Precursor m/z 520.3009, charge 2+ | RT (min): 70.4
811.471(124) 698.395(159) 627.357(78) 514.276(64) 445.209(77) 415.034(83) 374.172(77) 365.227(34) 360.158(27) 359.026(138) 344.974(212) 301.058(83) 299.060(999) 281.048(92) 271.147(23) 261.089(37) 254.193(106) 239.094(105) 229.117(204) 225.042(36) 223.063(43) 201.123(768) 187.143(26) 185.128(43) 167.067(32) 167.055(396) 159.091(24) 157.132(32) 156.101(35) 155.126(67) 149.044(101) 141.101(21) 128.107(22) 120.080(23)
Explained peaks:
mz,ion
155.126,y1 +K(+8)
254.193,y2 +V
514.276,y4 +ME
627.357,y5 +L
698.395,y6 +A
811.471,y7 +L
229.117,b2 +DI
365.227,y3-H2O
201.123,a2
360.158,internal-MEV
374.172,internal-LME
445.209,internal-ALME
Best hit: DILALMEVK(+8) (confidence 99%)
PTMs: a heavy SILAC label on K9
Molecular formula: C40[13C]6H82N8[15N]2O14S
Mass error: -0.2 ppm
Explained intensity: 41%
Bond coverage: 6 of 8
From protein: THAP domain-containing protein 11 (THAP11, Q96EK4)
Position in protein: 266-274
Observed mass: 1038.587 Da
Order not fixed by the main ion series: D1-I2, M6-E7

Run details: Biological source: Homo sapiens. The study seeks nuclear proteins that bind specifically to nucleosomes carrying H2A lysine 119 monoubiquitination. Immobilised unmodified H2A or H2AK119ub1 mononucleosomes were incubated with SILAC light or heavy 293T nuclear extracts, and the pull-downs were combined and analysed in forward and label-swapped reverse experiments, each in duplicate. Conditions of this sample: strain: HEK293T; material: nuclear extract pull-down; extract: mononucleosome pull-down, in-gel digest; bait: H2AK119ub1 mononucleosome and unmodified H2A mononucleosome mixed. Proteins were digested with trypsin. The mass spectrometer used was Q Exactive, with HCD as the fragmentation method.